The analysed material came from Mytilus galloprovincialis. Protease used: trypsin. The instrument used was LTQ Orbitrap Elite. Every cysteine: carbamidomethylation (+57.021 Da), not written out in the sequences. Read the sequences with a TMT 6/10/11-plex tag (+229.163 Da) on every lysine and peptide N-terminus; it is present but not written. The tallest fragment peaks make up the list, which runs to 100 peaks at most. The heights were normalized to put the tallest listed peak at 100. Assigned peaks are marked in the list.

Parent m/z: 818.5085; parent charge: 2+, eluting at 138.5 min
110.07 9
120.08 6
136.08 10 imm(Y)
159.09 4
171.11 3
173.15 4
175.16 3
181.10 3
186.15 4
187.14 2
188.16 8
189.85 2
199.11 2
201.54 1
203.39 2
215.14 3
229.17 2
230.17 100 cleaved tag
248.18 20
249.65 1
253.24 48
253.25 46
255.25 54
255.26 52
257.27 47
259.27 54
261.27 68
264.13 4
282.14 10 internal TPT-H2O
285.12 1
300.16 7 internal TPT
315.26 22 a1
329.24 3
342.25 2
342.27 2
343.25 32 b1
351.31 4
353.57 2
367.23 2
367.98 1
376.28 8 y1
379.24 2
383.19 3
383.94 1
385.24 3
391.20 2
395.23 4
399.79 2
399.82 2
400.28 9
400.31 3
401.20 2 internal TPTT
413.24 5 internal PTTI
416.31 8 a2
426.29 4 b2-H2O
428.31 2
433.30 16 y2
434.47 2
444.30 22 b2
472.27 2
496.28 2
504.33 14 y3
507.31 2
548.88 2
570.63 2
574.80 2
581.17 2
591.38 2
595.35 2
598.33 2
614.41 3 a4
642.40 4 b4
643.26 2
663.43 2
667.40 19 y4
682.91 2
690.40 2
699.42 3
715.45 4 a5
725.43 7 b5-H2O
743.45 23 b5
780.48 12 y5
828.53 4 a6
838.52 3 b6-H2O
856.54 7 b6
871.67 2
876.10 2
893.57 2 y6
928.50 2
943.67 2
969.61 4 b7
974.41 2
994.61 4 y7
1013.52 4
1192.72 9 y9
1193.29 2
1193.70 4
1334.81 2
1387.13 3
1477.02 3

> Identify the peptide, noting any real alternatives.
LTPTTILYAGK
Confidence: 99%

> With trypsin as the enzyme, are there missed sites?
No, none.

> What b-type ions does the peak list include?
b1, b2, b4, b5, b6 and b7.

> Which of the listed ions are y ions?
y1, y2, y3, y4, y5, y6, y7 and y9.